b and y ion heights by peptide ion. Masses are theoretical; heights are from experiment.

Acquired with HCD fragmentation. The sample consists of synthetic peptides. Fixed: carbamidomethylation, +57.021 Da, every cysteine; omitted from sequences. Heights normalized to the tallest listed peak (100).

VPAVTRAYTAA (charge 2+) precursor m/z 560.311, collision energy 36
161.092   14 "y2"
197.128   13 "b2"
262.140   3 "y3"
268.166   15 "b3"
367.234   1 "b4"
510.777   15 "y10^2"
624.383   2 "b6"
652.341   5 "y6"
695.420   2 "b7"
753.389   35 "y7"
852.457   56 "y8"
858.483   4 "b8"
923.495   100 "y9"
959.531   3 "b9"
1020.547   35 "y10"

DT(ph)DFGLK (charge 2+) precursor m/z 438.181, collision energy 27
147.113   80 "y1"
260.197   19 "y2"
297.048   5 "b2"
317.218   60 "y3"
464.287   100 "y4"
579.314   78 "y5"

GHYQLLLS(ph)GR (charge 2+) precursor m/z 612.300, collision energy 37
175.119   6 "y1"
195.088   100 "b2"
232.140   6 "y2"
358.151   25 "b3"
486.210   8 "b4"
599.294   4 "b5"
712.378   2 "b6"

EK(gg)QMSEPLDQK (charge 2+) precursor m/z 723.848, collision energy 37
147.113   17 "y1"
275.171   30 "y2"
372.188   16 "b2"
390.198   29 "y3"
500.246   13 "b3"
503.282   7 "y4"
600.335   100 "y5"
718.319   2 "b5"
729.378   6 "y6"
816.410   24 "y7"
847.361   2 "b6"
947.450   23 "y8"
1057.498   6 "b8"
1075.509   7 "y9"

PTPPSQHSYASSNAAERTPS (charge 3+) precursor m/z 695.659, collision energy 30
106.050   2 "y1"
199.108   37 "b2"
203.103   21 "y2"
304.150   2 "y3"
366.188   1 "y7^2"
373.185   2 "b7^2"
460.251   5 "y4"
466.725   2 "y9^2"
589.294   14 "y5"
608.304   2 "b6"
627.291   2 "y12^2"
660.331   33 "y6"
731.368   19 "y7"
845.411   11 "y8"
891.414   4 "b17^2"
895.409   16 "y17^2"
932.443   12 "y9"
943.935   100 "y18^2"
990.464   3 "b19^2"
994.459   5 "y19^2"
995.458   5 "b9"
1019.475   11 "y10"
1090.512   6 "y11"
1253.576   4 "y12"
1340.608   3 "y13"

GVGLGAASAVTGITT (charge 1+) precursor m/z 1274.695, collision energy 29
214.119   5 "b3"
221.113   8 "y2"
327.203   9 "b4"
384.224   7 "b5"
391.219   2 "y4"
455.261   21 "b6"
492.266   22 "y5"
526.298   40 "b7"
591.335   14 "y6"
613.330   47 "b8"
662.372   8 "y7"
684.367   100 "b9"
749.404   18 "y8"
783.436   95 "b10"
820.441   6 "y9"
884.484   53 "b11"
941.505   45 "b12"
948.500   5 "y11"
1054.589   60 "b13"
1118.605   9 "y13"
1155.637   21 "b14"

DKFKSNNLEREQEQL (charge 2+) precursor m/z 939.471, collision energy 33
132.102   7 "y1"
244.129   78 "b2"
260.160   15 "y2"
391.198   78 "b3"
519.293   27 "b4"
606.325   13 "b5"
681.344   5 "b11^2"
720.367   7 "b6"
744.376   42 "y12^2"
745.373   24 "b12^2"
802.405   42 "y6"
809.895   47 "b13^2"
817.910   36 "y13^2"
834.410   7 "b7"
873.924   55 "b14^2"
881.958   27 "y14^2"
931.448   100 "y7"
947.495   7 "b8"
1044.532   16 "y8"
1076.537   7 "b9"
1158.575   25 "y9"
1272.618   27 "y10"
1359.650   73 "y11"
1361.681   16 "b11"
1487.745   15 "y12"
1489.739   7 "b12"

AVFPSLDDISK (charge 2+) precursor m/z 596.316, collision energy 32
147.113   4 "y1"
171.113   41 "b2"
234.145   9 "y2"
318.181   6 "b3"
347.229   9 "y3"
437.729   95 "y8^2"
462.256   9 "y4"
502.266   2 "b5"
511.264   26 "y9^2"
577.283   11 "y5"
690.367   14 "y6"
777.399   43 "y7"
874.452   100 "y8"
1021.520   20 "y9"

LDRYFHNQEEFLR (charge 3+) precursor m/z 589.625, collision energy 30
175.119   37 "y1"
229.118   4 "b2"
288.203   11 "y2"
385.219   10 "b3"
411.211   3 "y6^2"
416.709   87 "b6^2"
435.271   32 "y3"
468.233   8 "y7^2"
473.730   100 "b7^2"
536.762   26 "y8^2"
537.759   51 "b8^2"
548.283   11 "b4"
564.314   57 "y4"
602.281   28 "b9^2"
610.296   4 "y9^2"
666.802   26 "b10^2"
691.828   5 "y10^2"
693.357   76 "y5"
695.351   57 "b5"
740.336   11 "b11^2"
769.879   2 "y11^2"
796.878   2 "b12^2"
821.415   51 "y6"
827.392   10 "y12^2"
832.410   46 "b6"
935.458   52 "y7"
946.453   15 "b7"
1072.517   2 "y8"

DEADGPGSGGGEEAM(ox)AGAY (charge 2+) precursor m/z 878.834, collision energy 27
182.081   100 "y1"
245.077   81 "b2"
253.118   48 "y2"
310.140   23 "y3"
316.114   39 "b3"
381.177   34 "y4"
431.141   42 "b4"
488.162   17 "b5"
528.212   17 "y5"
599.249   17 "y6"
642.237   12 "b7"
728.292   13 "y7"
729.269   43 "b8"
786.290   14 "b9"
843.312   14 "b10"
914.356   10 "y9"
1028.399   14 "y11"
1029.376   19 "b12"
1158.418   22 "b13"
1229.455   26 "b14"
1269.505   11 "y14"
1326.527   14 "y15"

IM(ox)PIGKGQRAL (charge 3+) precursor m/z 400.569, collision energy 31
132.102   1 "y1"
261.127   8 "b2"
336.711   4 "y6^2"
358.180   1 "b3"
359.240   3 "y3"
365.222   20 "y7^2"
421.764   23 "y8^2"
470.290   57 "y9^2"
487.299   3 "y4"
534.803   2 "b10^2"
543.808   7 "y10^2"
544.320   50 "y5"
672.415   10 "y6"
713.401   2 "b7"
729.437   100 "y7"
842.521   21 "y8"
939.573   2 "y9"

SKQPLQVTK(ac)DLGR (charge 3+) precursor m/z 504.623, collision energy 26
175.119   3 "y1"
216.134   20 "b2"
232.140   13 "y2"
277.668   4 "b5^2"
315.682   9 "y5^2"
341.698   21 "b6^2"
344.193   21 "b3"
345.224   19 "y3"
366.206   37 "y6^2"
391.232   7 "b7^2"
415.740   16 "y7^2"
441.246   7 "b4"
441.756   7 "b8^2"
460.251   48 "y4"
479.769   4 "y8^2"
536.311   5 "y9^2"
554.330   24 "b5"
584.322   1 "b10^2"
584.838   20 "y10^2"
630.357   61 "y5"
648.867   3 "y11^2"
682.388   32 "b6"
712.915   1 "y12^2"
731.405   100 "y6"
781.457   13 "b7"
830.473   55 "y7"
882.504   5 "b8"
958.532   11 "y8"
1167.637   1 "b10"